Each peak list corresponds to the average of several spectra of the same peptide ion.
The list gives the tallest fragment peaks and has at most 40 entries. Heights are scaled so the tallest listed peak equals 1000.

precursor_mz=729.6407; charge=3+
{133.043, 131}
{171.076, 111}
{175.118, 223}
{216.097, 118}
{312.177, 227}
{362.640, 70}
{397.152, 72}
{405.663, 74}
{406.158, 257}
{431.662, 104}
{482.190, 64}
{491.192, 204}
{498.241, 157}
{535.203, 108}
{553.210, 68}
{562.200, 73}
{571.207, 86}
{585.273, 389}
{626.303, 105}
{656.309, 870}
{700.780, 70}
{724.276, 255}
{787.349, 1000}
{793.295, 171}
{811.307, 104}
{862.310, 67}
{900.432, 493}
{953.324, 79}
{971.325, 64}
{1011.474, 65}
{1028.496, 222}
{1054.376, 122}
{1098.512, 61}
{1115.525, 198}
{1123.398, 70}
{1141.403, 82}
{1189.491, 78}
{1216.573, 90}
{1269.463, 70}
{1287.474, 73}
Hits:
* (itraq4)-S(ph)GPSGNSC(cam)TSQLMASGEHR, 85%
* (itraq4)-SGPS(ph)GNSC(cam)TSQLMASGEHR, 15%
Modifications: an iTRAQ 4-plex tag on the N-terminus, phosphorylation on S1 and carbamidomethylation on C8
Elemental formula: C79[13C]3H136N28[15N]O35PS2
Calculated monoisotopic mass: 2185.9004 Da
Bonds covered: 13 of 18
From protein: Phosphatidylinositol 4-phosphate 5-kinase type-1 alpha (Pip5k1a, P70182)
Protein positions: 458-476
Stretches of unproven order: S1-S4, G5-N6, G16-E17
Matched peaks (best match): C(cam) immonium 133.043 | y1 175.118 | SQ internal 216.097 | y2 312.177 | y4 498.241 | b4-H2O 535.203 | b4 553.210 | y5 585.273 | b6-H3PO4 626.303 | y6 656.309 | b6 724.276 | y7 787.349 | b7-H2O 793.295 | b7 811.307 | y8 900.432 | b8-H2O 953.324 | y9 1028.496 | b9-H2O 1054.376 | y10 1115.525 | b10-H2O 1141.403 | b11-H3PO4 1189.491 | y11 1216.573 | b11-H2O 1269.463 | b11 1287.474

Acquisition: This one is from Mus musculus. Peptide fragmentation: HCD.